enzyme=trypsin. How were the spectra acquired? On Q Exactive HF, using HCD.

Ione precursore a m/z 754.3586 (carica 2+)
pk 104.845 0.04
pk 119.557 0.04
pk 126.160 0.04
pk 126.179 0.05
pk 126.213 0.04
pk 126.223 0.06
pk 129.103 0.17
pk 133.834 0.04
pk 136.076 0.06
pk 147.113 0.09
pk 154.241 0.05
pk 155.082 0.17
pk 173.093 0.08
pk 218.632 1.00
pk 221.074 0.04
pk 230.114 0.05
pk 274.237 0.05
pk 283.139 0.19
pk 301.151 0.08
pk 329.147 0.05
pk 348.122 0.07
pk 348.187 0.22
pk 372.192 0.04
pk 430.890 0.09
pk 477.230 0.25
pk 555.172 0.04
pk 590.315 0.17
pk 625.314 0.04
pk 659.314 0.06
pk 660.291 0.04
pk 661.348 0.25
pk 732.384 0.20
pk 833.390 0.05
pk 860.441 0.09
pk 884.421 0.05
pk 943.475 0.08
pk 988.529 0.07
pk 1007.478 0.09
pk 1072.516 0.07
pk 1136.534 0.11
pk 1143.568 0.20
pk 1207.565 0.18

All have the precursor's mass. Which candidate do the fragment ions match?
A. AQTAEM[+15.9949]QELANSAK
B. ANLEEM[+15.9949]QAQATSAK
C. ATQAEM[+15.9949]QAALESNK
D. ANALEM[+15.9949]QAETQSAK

C; ATQAEM[+15.9949]QAALESNK.

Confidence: 99%
Identified fragments: {"y4": 477.230, "y6": 661.348, "y3": 348.187, "y7": 732.384, "y11-CH4SO": 1143.568, "b3-H2O": 283.139, "y11": 1207.565, "y5": 590.315, "b2-H2O": 155.082, "y1-H2O": 129.103, "y10": 1136.534, "y9": 1007.478, "y1": 147.113, "y8": 860.441, "b3": 301.151, "b2": 173.093, "int AEM[+15.9949]": 348.122, "y12-H2O++": 659.314, "int QAE": 329.147, "int TQ": 230.114, "b4": 372.192}